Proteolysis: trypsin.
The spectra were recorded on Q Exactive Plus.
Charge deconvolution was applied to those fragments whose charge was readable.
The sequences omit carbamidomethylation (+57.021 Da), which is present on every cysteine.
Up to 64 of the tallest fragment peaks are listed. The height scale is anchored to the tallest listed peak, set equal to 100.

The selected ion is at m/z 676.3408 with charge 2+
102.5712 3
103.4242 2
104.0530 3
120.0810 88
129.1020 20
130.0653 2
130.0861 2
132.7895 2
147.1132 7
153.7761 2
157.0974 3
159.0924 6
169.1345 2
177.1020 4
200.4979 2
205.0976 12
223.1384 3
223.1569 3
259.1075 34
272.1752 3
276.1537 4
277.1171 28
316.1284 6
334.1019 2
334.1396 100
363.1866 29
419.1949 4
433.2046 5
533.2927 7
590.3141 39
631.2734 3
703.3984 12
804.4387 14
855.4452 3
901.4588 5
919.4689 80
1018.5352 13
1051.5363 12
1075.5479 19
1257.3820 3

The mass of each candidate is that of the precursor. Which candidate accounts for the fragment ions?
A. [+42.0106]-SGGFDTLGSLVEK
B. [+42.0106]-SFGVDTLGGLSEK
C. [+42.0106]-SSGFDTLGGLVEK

Choice B ([+42.0106]-SFGVDTLGGLSEK). Counting the matched b and y ions gives 2 for A, 13 for B and 2 for C.

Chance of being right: 99%
Fragment ions: imm F at 120.08, y1-H2O at 129.10, y1-NH3 at 130.09, y1 at 147.11, internal GV at 157.10, internal FG-CO at 177.10, internal FG at 205.10, b2-H2O at 259.11, y2 at 276.15, b2 at 277.12, b3-H2O at 316.13, b3 at 334.14, y3 at 363.19, b4 at 433.20, y5 at 533.29, y6 at 590.31, b6-H2O at 631.27, y7 at 703.40, y8 at 804.44, y9-H2O at 901.46, y9 at 919.47, y10 at 1018.54, y11 at 1075.55